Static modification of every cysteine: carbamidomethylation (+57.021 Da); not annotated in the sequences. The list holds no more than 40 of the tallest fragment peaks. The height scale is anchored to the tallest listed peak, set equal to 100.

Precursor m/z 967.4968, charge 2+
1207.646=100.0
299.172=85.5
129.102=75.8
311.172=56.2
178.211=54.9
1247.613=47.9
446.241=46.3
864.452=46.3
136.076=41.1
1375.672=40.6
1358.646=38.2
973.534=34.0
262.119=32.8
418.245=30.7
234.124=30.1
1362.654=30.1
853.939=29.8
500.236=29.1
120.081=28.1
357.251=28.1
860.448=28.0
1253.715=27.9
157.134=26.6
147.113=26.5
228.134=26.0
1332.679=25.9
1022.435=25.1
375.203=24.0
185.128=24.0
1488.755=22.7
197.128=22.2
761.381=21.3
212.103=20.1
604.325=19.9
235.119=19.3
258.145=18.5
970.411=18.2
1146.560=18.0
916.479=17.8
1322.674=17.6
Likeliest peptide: no peptide assigned

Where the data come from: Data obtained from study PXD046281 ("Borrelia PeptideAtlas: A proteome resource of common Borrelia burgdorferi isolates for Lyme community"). The origin of the sample is Borreliella burgdorferi. Conditions of this sample: run type: fraction series; strain: B31-5A4; extract: total proteome, high pH reversed-phase fractionation; fraction: fraction 12.